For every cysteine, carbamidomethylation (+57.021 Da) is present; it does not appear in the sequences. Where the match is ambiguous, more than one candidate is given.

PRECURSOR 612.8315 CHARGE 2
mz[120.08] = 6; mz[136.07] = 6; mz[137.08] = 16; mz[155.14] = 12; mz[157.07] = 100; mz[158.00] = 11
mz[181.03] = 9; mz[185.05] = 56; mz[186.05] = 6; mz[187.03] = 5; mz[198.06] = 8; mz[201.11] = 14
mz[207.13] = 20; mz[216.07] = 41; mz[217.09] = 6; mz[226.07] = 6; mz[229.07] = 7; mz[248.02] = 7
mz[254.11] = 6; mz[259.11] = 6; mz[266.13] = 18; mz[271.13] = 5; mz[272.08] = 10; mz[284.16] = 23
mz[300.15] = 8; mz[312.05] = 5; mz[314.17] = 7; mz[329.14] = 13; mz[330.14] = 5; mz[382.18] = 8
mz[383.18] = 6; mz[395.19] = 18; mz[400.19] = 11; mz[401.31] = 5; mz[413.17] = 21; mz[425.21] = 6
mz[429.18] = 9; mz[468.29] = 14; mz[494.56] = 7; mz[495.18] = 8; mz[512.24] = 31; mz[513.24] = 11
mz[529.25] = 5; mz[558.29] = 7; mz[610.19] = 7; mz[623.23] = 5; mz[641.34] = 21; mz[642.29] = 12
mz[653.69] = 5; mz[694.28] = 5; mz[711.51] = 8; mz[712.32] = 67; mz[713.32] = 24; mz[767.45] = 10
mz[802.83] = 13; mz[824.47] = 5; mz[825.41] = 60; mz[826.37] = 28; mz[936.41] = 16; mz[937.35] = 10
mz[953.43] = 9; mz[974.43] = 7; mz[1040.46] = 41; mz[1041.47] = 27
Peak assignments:
ion	m/z
y1-H2O	137.08
y1	155.14
a2	157.07
b2	185.05
b3-H2O	254.11
y2-H2O	266.13
b3	272.08
y2	284.16
b4-H2O	382.18
y3-H2O	395.19
b4	400.19
y3	413.17
y8-H2O++	468.29
y4	512.24
y5-H2O	623.23
y5	641.34
y6-H2O	694.28
y6	712.32
y7	825.41
y7 isotope	826.37
y8-NH3	936.41
y8-NH3 isotope	937.35
y8	953.43
y9	1040.46
y9 isotope	1041.47
Sequence: ALSQLAEVEEK(+8) (very strong, 99%)
PTMs: a heavy SILAC label on K11
Elemental formula: C46[13C]6H89N11[15N]2O20
Mass error: -0.4 ppm
Intensity explained: 64%
Cleavages seen: 9 of 10

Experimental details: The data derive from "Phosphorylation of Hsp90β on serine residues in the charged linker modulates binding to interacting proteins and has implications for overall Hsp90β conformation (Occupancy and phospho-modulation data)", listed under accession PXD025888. Species sampled: Homo sapiens. These spectra were measured on Orbitrap Fusion. Fragment m/z values are accurate only to about 0.5.